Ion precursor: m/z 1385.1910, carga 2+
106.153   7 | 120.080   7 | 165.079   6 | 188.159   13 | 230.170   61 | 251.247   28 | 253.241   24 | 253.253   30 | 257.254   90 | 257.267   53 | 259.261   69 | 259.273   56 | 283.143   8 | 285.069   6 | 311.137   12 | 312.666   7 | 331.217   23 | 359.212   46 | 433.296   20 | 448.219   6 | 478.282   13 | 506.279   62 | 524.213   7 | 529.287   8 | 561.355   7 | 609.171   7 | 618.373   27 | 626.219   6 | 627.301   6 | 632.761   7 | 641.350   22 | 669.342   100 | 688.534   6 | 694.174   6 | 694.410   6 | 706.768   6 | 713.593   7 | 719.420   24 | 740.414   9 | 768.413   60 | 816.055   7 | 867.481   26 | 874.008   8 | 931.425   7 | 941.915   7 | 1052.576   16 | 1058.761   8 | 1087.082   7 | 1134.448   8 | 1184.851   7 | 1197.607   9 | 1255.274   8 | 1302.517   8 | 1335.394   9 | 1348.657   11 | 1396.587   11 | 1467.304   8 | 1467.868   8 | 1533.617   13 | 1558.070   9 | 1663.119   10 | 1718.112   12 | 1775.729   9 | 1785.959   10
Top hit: [TMT6plex]-EFYVVSGQGSFDGDSFVTGQGK[TMT6plex] 0.90
Molecular formula: C119[13C]8H187N27[15N]2O40; Mass error: -0.9 ppm; Share of listed intensity explained: 43%; Bond coverage: 10 of 21; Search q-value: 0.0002; Protein's organism: Mytilus galloprovincialis; Observed mass: 2768.367 Da
What each peak is: b3 = 669.34 | b2 = 506.28 | tag ion = 230.17 | b4 = 768.41 | b1 = 359.21 | y4 = 618.37 | b5 = 867.48 | y5 = 719.42 | a1 = 331.22 | a3 = 641.35 | y2 = 433.30 | y8 = 1052.58 | a2 = 478.28 | a4 = 740.41 | imm F = 120.08 | y3 = 561.36

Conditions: Species of origin: Mytilus galloprovincialis. Sample conditions: material: oocytes; multiplexed conditions: seawater control, DMSO 1.5 M, ethylene glycol 1.5 M, each cryoprotectant with flash freezing or monitored slow freezing; fraction: 5. Proteolysis was carried out with trypsin. The data come from LTQ Orbitrap Elite.